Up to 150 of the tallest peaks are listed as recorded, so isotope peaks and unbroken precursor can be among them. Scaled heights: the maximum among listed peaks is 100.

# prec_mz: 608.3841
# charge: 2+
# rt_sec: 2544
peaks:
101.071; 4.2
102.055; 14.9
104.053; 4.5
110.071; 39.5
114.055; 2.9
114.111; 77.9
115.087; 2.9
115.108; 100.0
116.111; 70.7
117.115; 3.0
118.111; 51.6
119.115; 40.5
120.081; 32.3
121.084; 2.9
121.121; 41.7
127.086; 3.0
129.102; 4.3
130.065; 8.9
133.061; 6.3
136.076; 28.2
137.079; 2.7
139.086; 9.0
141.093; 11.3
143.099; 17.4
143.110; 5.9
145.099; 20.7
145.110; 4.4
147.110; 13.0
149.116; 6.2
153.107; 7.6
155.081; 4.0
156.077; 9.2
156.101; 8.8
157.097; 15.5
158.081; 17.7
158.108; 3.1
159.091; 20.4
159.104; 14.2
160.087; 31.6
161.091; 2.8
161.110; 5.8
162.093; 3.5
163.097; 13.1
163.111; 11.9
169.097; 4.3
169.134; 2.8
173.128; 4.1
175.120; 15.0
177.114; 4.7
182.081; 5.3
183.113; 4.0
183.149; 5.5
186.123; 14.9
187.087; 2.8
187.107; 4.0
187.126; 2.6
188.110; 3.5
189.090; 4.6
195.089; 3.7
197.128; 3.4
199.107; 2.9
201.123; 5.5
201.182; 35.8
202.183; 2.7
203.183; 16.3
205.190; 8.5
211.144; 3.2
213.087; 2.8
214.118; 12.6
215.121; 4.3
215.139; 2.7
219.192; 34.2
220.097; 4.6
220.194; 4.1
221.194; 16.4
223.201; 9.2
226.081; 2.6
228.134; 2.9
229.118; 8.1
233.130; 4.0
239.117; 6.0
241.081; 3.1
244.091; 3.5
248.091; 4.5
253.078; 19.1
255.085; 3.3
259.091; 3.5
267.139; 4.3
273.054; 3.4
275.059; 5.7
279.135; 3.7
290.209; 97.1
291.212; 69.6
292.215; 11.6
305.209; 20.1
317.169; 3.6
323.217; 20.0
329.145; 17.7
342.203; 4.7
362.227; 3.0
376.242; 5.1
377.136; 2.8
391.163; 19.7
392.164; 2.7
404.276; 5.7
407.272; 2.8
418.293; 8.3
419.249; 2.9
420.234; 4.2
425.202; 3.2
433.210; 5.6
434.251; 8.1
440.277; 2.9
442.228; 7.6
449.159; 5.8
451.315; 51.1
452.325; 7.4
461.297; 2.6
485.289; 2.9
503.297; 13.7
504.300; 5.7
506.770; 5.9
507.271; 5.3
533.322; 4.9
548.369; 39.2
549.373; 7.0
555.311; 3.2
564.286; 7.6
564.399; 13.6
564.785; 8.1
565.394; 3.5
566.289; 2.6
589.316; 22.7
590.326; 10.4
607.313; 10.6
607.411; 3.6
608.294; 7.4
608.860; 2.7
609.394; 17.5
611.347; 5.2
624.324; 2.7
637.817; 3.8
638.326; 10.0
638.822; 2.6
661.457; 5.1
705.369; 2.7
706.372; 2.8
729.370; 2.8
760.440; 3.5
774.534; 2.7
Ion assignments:
m/z 114.111: reporter
m/z 115.108: reporter
m/z 116.111: reporter
m/z 117.115: reporter
m/z 118.111: reporter
m/z 119.115: reporter
m/z 121.121: reporter
m/z 186.123: a2
m/z 187.126: a2 iso1
m/z 214.118: b2
m/z 215.121: b2 iso1
m/z 329.145: b3
m/z 425.202: b4-NH3
m/z 442.228: b4
m/z 451.315: y1
m/z 548.369: y2
m/z 549.373: y2 iso1
m/z 555.311: b5
m/z 661.457: y3
m/z 774.534: y4
Putative peptide: NVDLLLPK(+304.21)
P(correct): 70%
Neutral mass: 1214.754 Da

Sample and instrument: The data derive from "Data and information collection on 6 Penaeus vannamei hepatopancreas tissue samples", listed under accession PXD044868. Biological source: Penaeus vannamei. Experimental condition: material: hepatopancreas; treatment: white spot syndrome virus infection; time: 12 h post infection. The proteins were cleaved with trypsin. The instrument in this experiment was Q Exactive HF.